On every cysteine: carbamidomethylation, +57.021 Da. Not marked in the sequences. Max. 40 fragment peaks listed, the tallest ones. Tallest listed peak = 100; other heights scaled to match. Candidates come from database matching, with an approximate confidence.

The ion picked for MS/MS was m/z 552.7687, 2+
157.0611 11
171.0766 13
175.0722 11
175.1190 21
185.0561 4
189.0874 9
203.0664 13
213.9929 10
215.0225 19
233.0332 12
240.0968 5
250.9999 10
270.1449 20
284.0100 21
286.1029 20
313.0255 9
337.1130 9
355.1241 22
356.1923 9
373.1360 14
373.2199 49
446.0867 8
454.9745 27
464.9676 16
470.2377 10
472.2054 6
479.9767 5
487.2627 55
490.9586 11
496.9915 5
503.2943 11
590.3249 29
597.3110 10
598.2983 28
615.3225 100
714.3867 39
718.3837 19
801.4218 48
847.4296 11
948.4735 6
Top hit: DSTSVQNPTR - 99%
Precursor mass error: +1.9 ppm | Share of listed intensity explained: 61% | Bonds covered: 7 of 9 | Neutral mass: 1103.523 Da
Ions assigned: 171.08: internal ST-H2O, 175.07: a2, 175.12: y1, 185.06: b2-H2O, 189.09: internal ST, 203.07: b2, 286.10: b3-H2O, 356.19: y3-NH3, 373.14: b4-H2O, 373.22: y3, 470.24: y4-NH3, 472.21: b5-H2O, 487.26: y4, 597.31: y5-H2O, 598.30: y5-NH3, 615.32: y5, 714.39: y6, 801.42: y7

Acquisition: The sample was taken from Homo sapiens. Fragmentation used: HCD.